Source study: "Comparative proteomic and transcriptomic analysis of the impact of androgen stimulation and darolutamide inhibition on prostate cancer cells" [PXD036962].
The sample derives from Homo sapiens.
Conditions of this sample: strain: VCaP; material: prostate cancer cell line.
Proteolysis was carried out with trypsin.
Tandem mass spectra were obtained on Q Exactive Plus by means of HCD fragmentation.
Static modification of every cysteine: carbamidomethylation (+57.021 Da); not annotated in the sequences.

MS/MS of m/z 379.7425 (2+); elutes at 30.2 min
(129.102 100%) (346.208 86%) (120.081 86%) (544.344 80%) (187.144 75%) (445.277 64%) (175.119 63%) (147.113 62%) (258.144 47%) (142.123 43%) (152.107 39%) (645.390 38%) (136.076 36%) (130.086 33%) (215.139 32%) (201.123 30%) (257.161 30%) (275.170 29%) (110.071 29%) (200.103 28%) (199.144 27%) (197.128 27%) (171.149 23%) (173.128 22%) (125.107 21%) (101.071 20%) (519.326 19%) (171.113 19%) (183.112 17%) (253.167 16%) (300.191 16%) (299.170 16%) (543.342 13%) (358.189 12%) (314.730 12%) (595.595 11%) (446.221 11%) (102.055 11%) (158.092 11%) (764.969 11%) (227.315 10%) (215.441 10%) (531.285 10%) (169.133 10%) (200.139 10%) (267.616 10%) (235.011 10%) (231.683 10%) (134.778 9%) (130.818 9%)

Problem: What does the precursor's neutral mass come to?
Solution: Using (m/z − 1.00728) × 2, the mass is 757.470 Da.

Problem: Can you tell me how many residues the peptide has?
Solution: 7 amino acid residues.

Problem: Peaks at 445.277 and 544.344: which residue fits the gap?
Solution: A residue mass of 99.068, that of valine (V), matches the observed gap of 99.067.

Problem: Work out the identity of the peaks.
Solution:
| m/z | ion |
|---|---|
| 147.113 | y1 +K |
| 275.170 | y2 +Q |
| 346.208 | y3 +A |
| 445.277 | y4 +V |
| 544.344 | y5 +V |
| 645.390 | y6 +T |
| 215.139 | b2 +LT |
| 129.102 | y1-H2O |
| 130.086 | y1-NH3 |
| 257.161 | y2-H2O |
| 258.144 | y2-NH3 |
| 197.128 | b2-H2O |
| 187.144 | a2 |
| 299.170 | VAQ internal |
| 300.191 | TVV internal |
| 101.071 | imm. Q |

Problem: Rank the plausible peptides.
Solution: LTVVAQK [0.99]

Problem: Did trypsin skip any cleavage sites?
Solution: It has none.

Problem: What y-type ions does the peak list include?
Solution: y1, y2, y3, y4, y5 and y6.

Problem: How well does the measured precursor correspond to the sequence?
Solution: By calculation the m/z is 379.7422, which means an error of +0.9 ppm.